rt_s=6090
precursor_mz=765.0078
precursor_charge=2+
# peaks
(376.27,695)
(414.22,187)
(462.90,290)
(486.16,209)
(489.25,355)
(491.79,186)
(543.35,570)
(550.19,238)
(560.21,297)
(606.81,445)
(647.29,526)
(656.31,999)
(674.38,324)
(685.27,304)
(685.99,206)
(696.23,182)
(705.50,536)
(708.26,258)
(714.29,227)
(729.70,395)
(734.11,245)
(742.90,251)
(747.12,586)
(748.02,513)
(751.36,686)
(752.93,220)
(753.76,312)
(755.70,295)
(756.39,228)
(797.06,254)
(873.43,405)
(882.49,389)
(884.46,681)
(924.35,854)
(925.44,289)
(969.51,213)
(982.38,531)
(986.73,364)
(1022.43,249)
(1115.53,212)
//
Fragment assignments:
376.27,y1
489.25,y2
560.21,y3
647.29,y4
873.43,y6
986.73,y7
1115.53,y8
414.22,b2
543.35,b3
656.31,b4
882.49,b6
969.51,b7
751.36,b5-H2O
1022.43,b8-H2O
755.70,p-H2O(2+)
Rank 1: (+229.16)-AIEIIISALK(+229.16)
Probability correct: 99%
Runners-up: none in contention
PTMs: a TMT 6/10/11-plex tag on the N-terminus and a TMT 6/10/11-plex tag on K10
Chemical formula: C66[13C]8H131N13[15N]2O18
Calculated mass: 1528.0006 Da
Mass error: +0.3 ppm
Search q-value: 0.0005
From protein: Kinesin-like protein KIF14 (KIF14, Q15058)
Species: Homo sapiens

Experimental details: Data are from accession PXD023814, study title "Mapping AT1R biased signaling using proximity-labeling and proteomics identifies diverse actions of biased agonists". Taxonomy: Homo sapiens. The study maps proteins near the angiotensin II type 1 receptor (AT1R) after stimulation with six ligands of different bias (full agonist, partial agonist, G protein-biased and beta-arrestin-biased agonists) at 90 s, 10 min and 60 min, using APEX peroxidase proximity labeling in receptor-overexpressing cells. Biotinylated proteins were enriched and quantified by multiplexed TMT proteomics, with four independent experiments per time point. enzyme=trypsin. Method used for fragmentation: CID. Fragment masses are of low resolution, good to about 0.5 m/z.